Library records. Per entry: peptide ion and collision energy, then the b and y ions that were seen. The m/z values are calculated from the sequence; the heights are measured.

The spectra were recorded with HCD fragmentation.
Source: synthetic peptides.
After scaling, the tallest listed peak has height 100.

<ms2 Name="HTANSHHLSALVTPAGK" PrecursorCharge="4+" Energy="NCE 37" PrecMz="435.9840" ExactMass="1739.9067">
<mz_array>138.089 147.113 186.616 204.134 237.140 239.114 275.171 310.151 324.646 329.158 352.837 372.224 393.176 424.194 449.718 457.237 473.272 493.234 528.752 572.340 585.294 648.285 785.344 898.428 1056.497 1169.581</mz_array>
<intensity_array>2 15 25 64 6 26 45 1 3 2 1 100 71 4 36 1 35 49 40 8 8 40 5 1 1 1</intensity_array>
<assignment>"y(3)++" "y(1)" "y(4)++" "y(2)" "y(5)++" "b(2)" "y(3)" "b(3)" "b(6)++" "b(9)+++" "b(10)+++" "y(4)" "b(7)++" "b(4)" "b(8)++" "b(13)+++" "y(5)" "b(9)++" "b(10)++" "y(6)" "b(11)++" "b(6)" "b(7)" "b(8)" "b(10)" "b(11)"</assignment>
</ms2>

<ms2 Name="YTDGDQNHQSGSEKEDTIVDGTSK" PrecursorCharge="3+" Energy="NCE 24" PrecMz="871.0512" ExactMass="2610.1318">
<mz_array>147.113 234.145 265.118 335.193 380.145 392.214 437.167 507.241 552.194 596.806 606.309 645.753 661.328 704.844 710.274 719.393 733.354 774.321 776.870 794.295 820.441 838.843 840.900 896.356 909.429 931.354 935.468 946.880 966.451 1003.422 1030.480 1052.956 1059.413 1064.511 1087.993 1110.470 1116.504 1146.445 1174.018 1189.504 1192.606 1203.466 1224.542 1233.020 1419.541 1552.734</mz_array>
<intensity_array>8 19 31 3 10 58 4 19 28 27 20 4 7 7 15 12 18 27 28 6 30 35 40 34 27 18 32 16 30 24 47 10 17 34 11 68 29 5 100 16 6 4 18 9 11 5</intensity_array>
<assignment>"y(1)" "y(2)" "b(2)" "y(3)" "b(3)" "y(4)" "b(4)" "y(5)" "b(5)" "y(11)++" "y(6)" "b(12)++" "y(12)++" "y(13)++" "b(13)++" "y(7)" "y(14)++" "b(14)++" "y(15)++" "b(7)" "y(8)" "b(15)++" "y(16)++" "b(16)++" "y(17)++" "b(8)" "y(9)" "b(17)++" "y(18)++" "b(18)++" "y(19)++" "b(19)++" "b(9)" "y(10)" "y(20)++" "b(20)++" "y(21)++" "b(10)" "y(22)++" "b(22)++" "y(11)" "b(11)" "y(23)++" "b(23)++" "b(13)" "y(15)"</assignment>
</ms2>

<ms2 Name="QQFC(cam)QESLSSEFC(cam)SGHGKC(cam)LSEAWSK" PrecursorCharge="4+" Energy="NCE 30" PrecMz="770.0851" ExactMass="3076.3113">
<mz_array>147.113 234.145 257.124 404.193 420.224 491.261 536.242 564.224 583.287 585.264 620.304 628.279 651.817 657.289 680.327 686.300 692.282 707.336 723.843 723.995 803.859 820.420 821.325 877.393 886.705 908.357 941.914 980.451 985.430 1021.441 1028.946 1085.488 1108.546 1129.004 1165.567 1193.526</mz_array>
<intensity_array>11 21 11 17 18 17 3 17 2 4 4 2 8 12 9 10 18 14 15 2 36 7 11 63 4 19 29 14 59 10 100 19 4 19 16 7</intensity_array>
<assignment>"y(1)" "y(2)" "b(2)" "b(3)" "y(3)" "y(4)" "y(14)+++" "b(4)" "y(10)++" "y(15)+++" "y(5)" "y(16)+++" "y(11)++" "y(17)+++" "y(12)++" "y(18)+++" "b(5)" "y(6)" "y(13)++" "y(19)+++" "y(14)++" "y(7)" "b(6)" "y(15)++" "b(23)+++" "b(7)" "y(16)++" "y(8)" "y(17)++" "b(8)" "y(18)++" "y(19)++" "y(9)" "y(20)++" "y(10)" "y(21)++"</assignment>
</ms2>

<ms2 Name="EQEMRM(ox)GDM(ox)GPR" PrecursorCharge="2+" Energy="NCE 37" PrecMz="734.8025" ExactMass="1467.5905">
<mz_array>175.119 258.108 272.172 329.193 387.151 476.229 648.277 674.293 993.376</mz_array>
<intensity_array>33 23 20 42 9 100 22 23 48</intensity_array>
<assignment>"y(1)" "b(2)" "y(2)" "y(3)" "b(3)" "y(4)" "y(6)" "b(5)" "b(8)"</assignment>
</ms2>

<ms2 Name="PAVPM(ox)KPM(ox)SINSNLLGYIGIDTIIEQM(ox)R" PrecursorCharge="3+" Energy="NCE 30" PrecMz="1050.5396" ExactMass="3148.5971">
<mz_array>169.097 175.119 268.166 322.154 365.218 450.213 512.254 579.255 640.349 643.318 692.340 700.339 756.881 805.424 813.423 819.432 884.437 906.471 1021.498 1084.553 1134.582 1191.604 1304.688 1399.671 1467.751 1524.773 1526.779 1637.857</mz_array>
<intensity_array>100 14 60 5 4 10 8 15 6 2 23 15 9 8 3 3 3 16 24 5 11 52 17 3 5 16 10 3</intensity_array>
<assignment>"b(2)" "y(1)" "b(3)" "y(2)" "b(4)" "y(3)" "b(5)" "y(4)" "b(6)" "b(12)++" "y(5)" "b(13)++" "b(14)++" "y(6)" "b(15)++" "y(14)++" "b(8)" "y(7)" "y(8)" "b(10)" "y(9)" "y(10)" "y(11)" "b(13)" "y(12)" "y(13)" "y(27)++" "y(14)"</assignment>
</ms2>

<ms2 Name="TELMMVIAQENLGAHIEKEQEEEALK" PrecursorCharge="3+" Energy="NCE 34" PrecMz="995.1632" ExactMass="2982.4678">
<mz_array>147.113 231.098 260.197 331.234 344.182 460.277 475.222 589.319 606.263 616.804 705.331 718.362 805.905 846.420 862.447 876.445 919.468 983.989 1048.019 1083.537 1103.558 1140.079 1189.614 1232.600 1255.134 1345.685 1610.802</mz_array>
<intensity_array>10 100 9 14 70 8 19 8 8 3 8 6 6 9 7 5 7 7 6 15 8 15 9 9 4 7 10</intensity_array>
<assignment>"y(1)" "b(2)" "y(2)" "y(3)" "b(3)" "y(4)" "b(4)" "y(5)" "b(5)" "y(10)++" "b(6)" "y(6)" "y(14)++" "y(7)" "y(15)++" "b(16)++" "y(16)++" "y(17)++" "y(18)++" "y(19)++" "y(9)" "y(20)++" "y(21)++" "y(10)" "y(22)++" "y(11)" "y(14)"</assignment>
</ms2>

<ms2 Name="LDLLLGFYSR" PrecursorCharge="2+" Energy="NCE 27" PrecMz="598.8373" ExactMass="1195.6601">
<mz_array>175.119 229.118 262.151 342.202 371.698 425.214 428.240 455.286 484.782 568.370 572.283 625.392 629.304 742.388 772.460 855.472 968.556 1083.583</mz_array>
<intensity_array>2 16 3 59 2 6 1 28 2 6 11 1 100 84 1 30 14 7</intensity_array>
<assignment>"y(1)" "b(2)" "y(2)" "b(3)" "y(6)++" "y(3)" "y(7)++" "b(4)" "y(8)++" "b(5)" "y(4)" "b(6)" "y(5)" "y(6)" "b(7)" "y(7)" "y(8)" "y(9)"</assignment>
</ms2>

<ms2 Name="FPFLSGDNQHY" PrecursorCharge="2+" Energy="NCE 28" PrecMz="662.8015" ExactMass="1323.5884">
<mz_array>182.081 245.128 319.140 392.197 410.665 447.199 467.207 505.281 540.741 561.242 572.265 589.267 592.313 649.334 676.269 733.290 764.361 820.322 878.404 933.406 1006.463 1080.474 1143.522 1177.527</mz_array>
<intensity_array>1 55 24 29 1 2 2 16 5 9 21 100 6 1 4 28 6 94 2 55 16 59 1 8</intensity_array>
<assignment>"y(1)" "b(2)" "y(2)" "b(3)" "y(7)++" "y(3)" "y(8)++" "b(4)" "y(9)++" "y(4)" "b(10)++" "y(10)++" "b(5)" "b(6)" "y(5)" "y(6)" "b(7)" "y(7)" "b(8)" "y(8)" "b(9)" "y(9)" "b(10)" "y(10)"</assignment>
</ms2>

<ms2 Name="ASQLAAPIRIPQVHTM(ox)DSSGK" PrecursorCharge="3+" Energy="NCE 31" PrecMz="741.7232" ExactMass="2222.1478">
<mz_array>147.113 159.076 204.134 287.135 378.198 400.219 471.256 493.225 736.370 841.438 876.957 878.367 912.475 969.017 1202.547</mz_array>
<intensity_array>28 18 7 62 27 27 23 10 23 96 73 14 100 52 15</intensity_array>
<assignment>"y(1)" "b(2)" "y(2)" "b(3)" "y(4)" "b(4)" "b(5)" "y(5)" "y(13)++" "y(15)++" "y(16)++" "y(8)" "y(17)++" "y(18)++" "y(11)"</assignment>
</ms2>

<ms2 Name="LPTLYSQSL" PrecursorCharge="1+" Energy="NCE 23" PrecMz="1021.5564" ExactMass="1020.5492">
<mz_array>132.102 211.144 312.192 347.193 425.276 434.225 588.339 597.288 675.371 710.372 803.430 811.420 890.462 908.472</mz_array>
<intensity_array>1 3 13 5 26 6 98 25 44 19 100 10 76 25</intensity_array>
<assignment>"y(1)" "b(2)" "b(3)" "y(3)" "b(4)" "y(4)" "b(5)" "y(5)" "b(6)" "y(6)" "b(7)" "y(7)" "b(8)" "y(8)"</assignment>
</ms2>